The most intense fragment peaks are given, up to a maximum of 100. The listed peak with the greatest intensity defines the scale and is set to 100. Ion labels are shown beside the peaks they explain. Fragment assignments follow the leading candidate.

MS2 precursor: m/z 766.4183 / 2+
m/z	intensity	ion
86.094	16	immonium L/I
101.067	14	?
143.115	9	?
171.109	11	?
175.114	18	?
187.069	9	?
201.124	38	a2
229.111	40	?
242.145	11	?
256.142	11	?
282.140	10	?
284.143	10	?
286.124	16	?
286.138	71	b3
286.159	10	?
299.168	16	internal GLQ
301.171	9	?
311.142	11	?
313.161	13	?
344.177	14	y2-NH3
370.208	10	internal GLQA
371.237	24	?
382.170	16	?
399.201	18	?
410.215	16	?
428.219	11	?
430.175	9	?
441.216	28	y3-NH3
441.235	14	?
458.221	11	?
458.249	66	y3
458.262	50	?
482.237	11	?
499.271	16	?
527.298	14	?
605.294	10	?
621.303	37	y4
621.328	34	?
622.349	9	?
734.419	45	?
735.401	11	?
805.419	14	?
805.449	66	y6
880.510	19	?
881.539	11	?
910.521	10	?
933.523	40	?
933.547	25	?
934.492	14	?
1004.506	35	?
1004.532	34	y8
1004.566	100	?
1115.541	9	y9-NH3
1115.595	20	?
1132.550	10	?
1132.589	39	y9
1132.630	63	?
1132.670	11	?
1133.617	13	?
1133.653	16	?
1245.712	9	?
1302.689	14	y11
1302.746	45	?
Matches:
* VEGLQAQALYPWR picked at isotope +1 | probable
Mods: none; Theoretical neutral mass: 1529.7991 Da; Bonds covered: 7 of 12; Order not shown by the fragments: V1-E2, A6-Q7, A8-L9, P11-R13

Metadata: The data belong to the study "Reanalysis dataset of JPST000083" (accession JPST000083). In terms of species, the sample is from Homo sapiens. Recorded for this sample: strain: 414C2 induced pluripotent stem cell line; material: cells. Protease for the digest: trypsin. Spectra were acquired on TripleTOF 5600.